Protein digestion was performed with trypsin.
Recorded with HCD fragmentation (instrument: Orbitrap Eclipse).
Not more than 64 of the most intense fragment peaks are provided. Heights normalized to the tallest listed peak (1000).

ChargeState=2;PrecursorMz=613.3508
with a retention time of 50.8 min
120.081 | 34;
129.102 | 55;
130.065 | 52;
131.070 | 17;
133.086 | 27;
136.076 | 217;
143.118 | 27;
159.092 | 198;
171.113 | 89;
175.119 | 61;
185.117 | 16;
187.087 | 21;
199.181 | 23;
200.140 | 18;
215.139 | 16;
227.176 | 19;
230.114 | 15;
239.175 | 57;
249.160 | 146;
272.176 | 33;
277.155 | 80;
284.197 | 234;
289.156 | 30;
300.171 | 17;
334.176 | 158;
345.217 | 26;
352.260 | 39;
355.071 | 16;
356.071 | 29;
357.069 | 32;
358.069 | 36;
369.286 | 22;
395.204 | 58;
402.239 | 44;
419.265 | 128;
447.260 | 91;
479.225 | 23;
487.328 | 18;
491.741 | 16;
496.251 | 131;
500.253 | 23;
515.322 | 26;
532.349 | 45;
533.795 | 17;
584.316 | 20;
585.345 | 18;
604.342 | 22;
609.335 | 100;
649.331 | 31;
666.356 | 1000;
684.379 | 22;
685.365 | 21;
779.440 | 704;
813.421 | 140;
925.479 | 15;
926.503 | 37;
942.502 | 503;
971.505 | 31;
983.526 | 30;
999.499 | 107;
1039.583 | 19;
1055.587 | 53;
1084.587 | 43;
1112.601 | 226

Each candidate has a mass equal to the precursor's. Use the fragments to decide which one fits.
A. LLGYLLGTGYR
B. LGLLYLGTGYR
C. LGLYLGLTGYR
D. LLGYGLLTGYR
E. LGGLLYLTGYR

C

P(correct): 0.99
Marked peaks: y1 175.119, y3 395.204, y4 496.251, y5 609.335, y6 666.356, y7 779.440, y8 942.502, y9 1055.587, y10 1112.601, b2 171.113, b3 284.197, b4 447.260, y4-NH3 479.225, y6-NH3 649.331, y8-NH3 925.479, a2 143.118, a4 419.265, precursor-H2O++ 604.342, internal-LT 215.139, internal-LY-CO 249.160, internal-LY 277.155, internal-GLY 334.176, imm Y 136.076